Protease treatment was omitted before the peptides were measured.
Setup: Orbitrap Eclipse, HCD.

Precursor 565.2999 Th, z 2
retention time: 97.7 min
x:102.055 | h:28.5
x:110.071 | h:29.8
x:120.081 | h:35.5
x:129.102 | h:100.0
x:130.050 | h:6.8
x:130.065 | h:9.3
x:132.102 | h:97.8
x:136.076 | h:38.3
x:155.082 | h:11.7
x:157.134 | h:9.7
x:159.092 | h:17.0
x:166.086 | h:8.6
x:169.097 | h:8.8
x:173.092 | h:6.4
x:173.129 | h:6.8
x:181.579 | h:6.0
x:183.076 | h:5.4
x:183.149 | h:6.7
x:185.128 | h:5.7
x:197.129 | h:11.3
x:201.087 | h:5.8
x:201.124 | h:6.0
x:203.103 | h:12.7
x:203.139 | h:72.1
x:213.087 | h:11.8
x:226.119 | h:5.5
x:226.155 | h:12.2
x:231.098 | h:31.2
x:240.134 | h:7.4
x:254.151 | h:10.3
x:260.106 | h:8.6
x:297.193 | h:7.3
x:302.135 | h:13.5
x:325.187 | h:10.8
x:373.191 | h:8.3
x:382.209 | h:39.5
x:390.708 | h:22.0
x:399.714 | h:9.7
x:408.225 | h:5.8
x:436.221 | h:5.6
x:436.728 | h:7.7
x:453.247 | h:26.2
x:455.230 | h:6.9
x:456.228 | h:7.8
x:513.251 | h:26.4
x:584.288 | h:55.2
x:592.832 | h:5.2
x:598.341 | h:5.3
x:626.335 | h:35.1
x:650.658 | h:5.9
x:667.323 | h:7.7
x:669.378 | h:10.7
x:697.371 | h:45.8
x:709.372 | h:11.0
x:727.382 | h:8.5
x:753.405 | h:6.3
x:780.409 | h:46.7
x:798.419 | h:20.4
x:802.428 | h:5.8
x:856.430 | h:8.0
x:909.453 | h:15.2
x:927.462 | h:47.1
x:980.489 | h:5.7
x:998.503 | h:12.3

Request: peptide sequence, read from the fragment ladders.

With a charge of 2+, the precursor at m/z 565.2999 amounts to 1128.585 Da as a neutral molecule.

Take a proton (1.007) as the start and read the b series from the N-terminus:
b2 169.097: +168.090 = a gap (could be A + P, in either order)
b3 226.119: +57.022 = G
b4 325.187: +99.068 = V
b5 453.247: +128.060 = Q
b6 584.288: +131.041 = M
b7 697.371: +113.083 = L/I
b8 798.419: +101.048 = T
b9 927.462: +129.043 = E
b10 998.503: +71.041 = A
The gap from the last b ion to the whole peptide (MH+, less water) is 113.08, which corresponds to L/I

Reading, N- to C-terminus: [168.090]GVQMLTEAL (unresolved stretches are given as masses). L = Leu or Ile.

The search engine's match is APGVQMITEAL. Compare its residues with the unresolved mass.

The gap of 168.090 is AP, calculated 168.090.
Whole peptide: calculated 1128.585 Da, measured 1128.585.

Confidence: firm
Marked peaks: y1 (132.102), y2 (203.139), b2 (169.097), b3 (226.119), b4 (325.187), b5 (453.247), b6 (584.288), b7 (697.371), b8 (798.419), b9 (927.462), b10 (998.503), y2-H2O (185.128), b5-NH3 (436.221), b8-H2O (780.409), b9-H2O (909.453), b10-H2O (980.489), a4 (297.193), a7 (669.378), internal-PGV (254.151), internal-TEA (302.135), internal-QMI (373.191), internal-PGVQ (382.209), internal-PGVQM (513.251), internal-PGVQMI (626.335), immonium E (102.055)